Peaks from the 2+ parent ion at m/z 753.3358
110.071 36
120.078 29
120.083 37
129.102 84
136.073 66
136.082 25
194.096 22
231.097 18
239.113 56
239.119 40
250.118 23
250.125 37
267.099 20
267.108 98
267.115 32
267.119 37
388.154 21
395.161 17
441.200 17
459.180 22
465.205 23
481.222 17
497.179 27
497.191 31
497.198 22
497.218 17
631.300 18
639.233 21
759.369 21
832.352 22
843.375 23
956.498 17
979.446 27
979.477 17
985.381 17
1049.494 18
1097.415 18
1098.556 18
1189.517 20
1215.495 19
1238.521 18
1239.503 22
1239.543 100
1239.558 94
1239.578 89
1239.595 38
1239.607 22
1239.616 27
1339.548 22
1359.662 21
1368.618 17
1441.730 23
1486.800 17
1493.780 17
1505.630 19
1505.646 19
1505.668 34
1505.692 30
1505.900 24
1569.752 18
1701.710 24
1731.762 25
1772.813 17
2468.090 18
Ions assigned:
y2 +KC	250.125
y8	832.352
y9 +F	979.446
y11 +PY	1239.543
y12 +E	1368.618
b2 +HE	267.108
y9-H2O 2+	481.222
b11-H2O	1238.521
a2	239.113
parent	1505.668
immonium H	110.071
immonium F	120.083
immonium Y	136.073
Shortlist:
1. HEPYFGYSGAFKC (good)
Molecular formula: C71H92N16O19S
Backbone bonds with an ion: 5 of 12
From protein: Serotransferrin (TF, Q29443)
Neutral mass: 1504.657 Da

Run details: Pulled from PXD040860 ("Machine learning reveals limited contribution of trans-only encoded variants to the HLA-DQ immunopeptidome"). Organism of origin: Homo sapiens. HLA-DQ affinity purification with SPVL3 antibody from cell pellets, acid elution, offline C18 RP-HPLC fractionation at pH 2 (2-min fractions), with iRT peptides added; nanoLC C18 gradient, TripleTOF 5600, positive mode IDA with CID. The sample: run type: fraction series; strain: IHW09075; material: HLA-homozygous B lymphoblastoid cells; medium: RPMI with 15% fetal bovine serum and sodium pyruvate; extract: HLA-DQ-bound peptides (SPVL3 antibody affinity eluate); fraction: RP-HPLC fraction 22. Sample preparation did not include digestion with a protease. Source instrument: TripleTOF 5600.